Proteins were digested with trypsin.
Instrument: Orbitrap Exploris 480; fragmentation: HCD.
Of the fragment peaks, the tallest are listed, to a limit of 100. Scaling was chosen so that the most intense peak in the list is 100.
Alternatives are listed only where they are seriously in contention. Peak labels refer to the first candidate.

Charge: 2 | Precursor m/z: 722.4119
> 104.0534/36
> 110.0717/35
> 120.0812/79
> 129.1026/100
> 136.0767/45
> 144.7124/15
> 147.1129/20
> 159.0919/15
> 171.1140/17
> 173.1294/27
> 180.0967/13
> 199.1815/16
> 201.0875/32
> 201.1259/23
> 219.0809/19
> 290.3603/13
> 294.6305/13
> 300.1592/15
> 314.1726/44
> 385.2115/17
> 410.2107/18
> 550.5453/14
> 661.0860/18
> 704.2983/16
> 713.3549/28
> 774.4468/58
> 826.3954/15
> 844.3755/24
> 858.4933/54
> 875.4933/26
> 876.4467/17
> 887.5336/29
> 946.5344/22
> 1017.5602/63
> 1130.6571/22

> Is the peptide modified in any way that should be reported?
None.

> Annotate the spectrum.
147.1129 (y1 +K); 774.4468 (y8); 875.4933 (y9 +T); 946.5344 (y10 +A); 1017.5602 (y11 +A); 1130.6571 (y12 +I); 201.0875 (b2 +EA); 314.1726 (b3 +I); 129.1026 (y1-H2O); 201.1259 (y2-NH3)

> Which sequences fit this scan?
{"EAIIAATDTAGIVAK": "near certain"}

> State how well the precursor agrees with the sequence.
+7.7 ppm, based on a calculated m/z of 722.4063.

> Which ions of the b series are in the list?
b2 and b3.

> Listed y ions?
y1, y8, y9, y10, y11 and y12.

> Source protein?
Oligopeptide/dipeptide ABC transporter, periplasmic oligopeptide/dipeptide-binding protein (DVU_0169, Q72FP4, Nitratidesulfovibrio vulgaris), residues 295 to 309.